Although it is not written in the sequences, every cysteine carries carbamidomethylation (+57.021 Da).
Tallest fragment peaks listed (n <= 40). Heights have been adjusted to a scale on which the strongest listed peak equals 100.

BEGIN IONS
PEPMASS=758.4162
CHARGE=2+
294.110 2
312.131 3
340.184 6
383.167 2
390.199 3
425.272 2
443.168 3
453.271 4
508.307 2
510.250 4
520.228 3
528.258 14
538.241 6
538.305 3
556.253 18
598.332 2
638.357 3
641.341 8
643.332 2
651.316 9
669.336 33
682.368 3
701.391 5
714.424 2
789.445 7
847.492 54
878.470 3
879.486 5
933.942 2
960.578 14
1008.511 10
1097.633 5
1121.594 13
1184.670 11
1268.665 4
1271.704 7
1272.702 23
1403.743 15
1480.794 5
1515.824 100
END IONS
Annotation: 508.307 y4 | 847.492 y7 +PIE | 960.578 y8 +L | 1097.633 y9 +H | 1184.670 y10 +S | 1271.704 y11 +S | 556.253 b5 | 669.336 b6 +L | 879.486 b8 +PI | 1008.511 b9 +E | 1121.594 b10 +L | 1268.665 b11 +F | 538.241 b5-H2O | 651.316 b6-H2O | 528.258 a5 | 641.341 a6 | 1515.824 p | 312.131 SSH internal | 340.184 PIE internal | 390.199 ELF internal | 443.168 MSSH internal | 453.271 LPIE internal
Proposed peptide: IMSSHLPIELFTK - very strong, 99%
Mods: none; Monoisotopic mass: 1514.8167 Da; Precursor error: +0.8 ppm; Share of listed intensity explained: 79%; Bond coverage: 9 of 12; Species: Mus musculus; Measured neutral mass: 1514.818 Da; Residues whose order the peaks leave open: I1-M2, P7-I8, T12-K13

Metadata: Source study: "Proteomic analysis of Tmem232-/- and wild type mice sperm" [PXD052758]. Sample from Mus musculus. Conditions of this sample: material: sperm from caudal epididymis; time: 8 weeks old; multiplexed genotypes: Tmem232 knockout and wild type. The digestion used trypsin. Tandem mass spectra were obtained on timsTOF Pro. These are deconvoluted peaks, so an ion of higher charge, the precursor included, can appear at its 1+ m/z.